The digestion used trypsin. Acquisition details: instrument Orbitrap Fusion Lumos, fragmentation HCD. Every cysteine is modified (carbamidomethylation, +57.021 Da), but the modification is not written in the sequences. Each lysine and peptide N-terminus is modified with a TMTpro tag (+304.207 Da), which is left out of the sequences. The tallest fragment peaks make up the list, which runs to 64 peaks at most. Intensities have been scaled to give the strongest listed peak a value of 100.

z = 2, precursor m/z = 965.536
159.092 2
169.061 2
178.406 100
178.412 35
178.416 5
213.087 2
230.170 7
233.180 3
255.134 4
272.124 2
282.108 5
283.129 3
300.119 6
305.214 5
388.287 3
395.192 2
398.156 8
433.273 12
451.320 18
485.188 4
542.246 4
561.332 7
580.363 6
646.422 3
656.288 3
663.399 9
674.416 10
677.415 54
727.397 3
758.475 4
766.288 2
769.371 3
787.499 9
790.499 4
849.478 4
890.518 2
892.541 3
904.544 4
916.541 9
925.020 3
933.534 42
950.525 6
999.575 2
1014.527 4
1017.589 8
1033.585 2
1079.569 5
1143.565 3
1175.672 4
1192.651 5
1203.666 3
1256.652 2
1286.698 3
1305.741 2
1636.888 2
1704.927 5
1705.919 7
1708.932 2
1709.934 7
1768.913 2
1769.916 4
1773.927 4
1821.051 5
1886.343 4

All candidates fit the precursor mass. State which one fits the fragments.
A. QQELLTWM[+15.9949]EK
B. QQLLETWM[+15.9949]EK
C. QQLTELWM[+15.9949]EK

The answer is B, QQLLETWM[+15.9949]EK.

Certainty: 0.99
Interpreted peaks: imm W = 159.092, tag ion = 305.214, b1+ = 433.273, y1+ = 451.320, b2+ = 561.332, y2+ = 580.363, a3+ = 646.422, y3-CH4SO+ = 663.399, b3+ = 674.416, y3+ = 727.397, b4+ = 787.499, y4-CH4SO+ = 849.478, b5+ = 916.541, parent-CH4SO++ = 933.534, y5-CH4SO+ = 950.525, b6-H2O+ = 999.575, y5+ = 1014.527, b6+ = 1017.589, y6-CH4SO+ = 1079.569, y6+ = 1143.565, a7+ = 1175.672, y7-CH4SO+ = 1192.651, b7+ = 1203.666, y7+ = 1256.652, b8-CH4SO+ = 1286.698, y8-CH4SO+ = 1305.741